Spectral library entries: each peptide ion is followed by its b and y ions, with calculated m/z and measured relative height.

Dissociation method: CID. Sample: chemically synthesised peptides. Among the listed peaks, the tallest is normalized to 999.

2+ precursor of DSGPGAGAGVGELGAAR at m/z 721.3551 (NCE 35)
246.156 40 y2
317.193 40 y3
357.140 20 b4
374.215 160 y4
414.162 20 b5
485.199 250 b6
487.299 160 y5
542.221 60 b7
543.289 10 y13^2
591.815 829 y14^2
613.258 200 b8
616.341 90 y6
620.326 859 y15^2
663.842 110 y16^2
670.279 50 b9
673.363 759 y7
769.348 270 b10
772.431 140 y8
826.369 40 b11
829.453 639 y9
900.490 210 y10
955.412 70 b12
957.511 999 y11
1028.548 90 y12
1068.496 100 b13
1085.570 50 y13
1125.517 40 b14
1182.623 20 y14
1196.554 50 b15
1267.591 40 b16

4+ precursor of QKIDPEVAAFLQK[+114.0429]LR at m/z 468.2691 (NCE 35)
175.119 40 y1
243.140 40 b4^2
265.674 20 y3^2
288.203 120 y2
291.666 10 b5^2
329.703 40 y4^2
330.535 20 y7^3
354.214 50 y8^3
356.187 200 b6^2
386.245 70 y5^2
387.236 210 y9^3
405.721 290 b7^2
441.240 90 b8^2
459.780 140 y6^2
476.759 50 b9^2
485.272 110 b4
495.298 270 y7^2
528.291 20 b13^3
530.817 999 y8^2
550.293 90 b10^2
565.986 10 b14^3
580.351 340 y9^2
581.337 330 y14^3
606.835 20 b11^2
644.872 30 y10^2
658.399 170 y4
670.864 20 b12^2
693.399 90 y11^2
711.367 80 b6
771.484 40 y5
791.933 10 b13^2
918.552 10 y6

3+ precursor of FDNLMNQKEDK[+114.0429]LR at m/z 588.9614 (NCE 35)
263.103 90 b2
288.203 20 y2
377.146 70 b3
451.756 50 y6^2
490.230 60 b4
496.237 20 b8^2
515.786 30 y7^2
530.341 40 y3
560.758 20 b9^2
572.807 250 y8^2
618.272 10 b10^2
621.270 30 b5
638.327 460 y9^2
645.368 50 y4
694.869 170 y10^2
735.313 20 b6
739.341 20 b11^2
751.891 999 y11^2
774.410 60 y5
795.883 10 b12^2
809.404 200 y12^2
863.372 10 b7

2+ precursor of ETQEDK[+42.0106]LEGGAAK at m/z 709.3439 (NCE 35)
218.150 110 y2
231.098 20 b2
289.187 80 y3
323.182 130 y7^2
346.208 110 y4
359.156 50 b3
387.169 20 b6^2
403.230 849 y5
408.235 30 y8^2
465.748 50 y9^2
488.199 70 b4
508.233 100 b8^2
530.269 40 y10^2
532.273 999 y6
565.254 60 b10^2
594.299 420 y11^2
600.773 110 b11^2
603.226 150 b5
636.291 70 b12^2
645.357 959 y7
773.331 70 b6
815.462 440 y8
886.415 200 b7
930.489 659 y9
1015.458 180 b8
1059.532 320 y10
1072.479 50 b9
1129.501 110 b10
1187.590 40 y11
1200.538 80 b11
1271.575 180 b12
1288.638 10 y12

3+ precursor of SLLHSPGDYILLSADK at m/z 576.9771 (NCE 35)
262.140 20 y2
314.207 10 b3
323.692 70 y6^2
333.177 80 y3
380.234 60 y7^2
404.203 40 b8^2
420.209 390 y4
461.766 30 y8^2
485.735 340 b9^2
519.279 60 y9^2
533.293 789 y5
542.277 849 b10^2
598.819 589 b11^2
646.377 999 y6
655.361 380 b12^2
698.877 160 b13^2
734.396 20 b14^2
759.461 140 y7
764.904 120 y14^2
791.909 70 b15^2
807.400 60 b8
922.524 20 y8
970.463 290 b9
1083.547 130 b10
1196.631 20 b11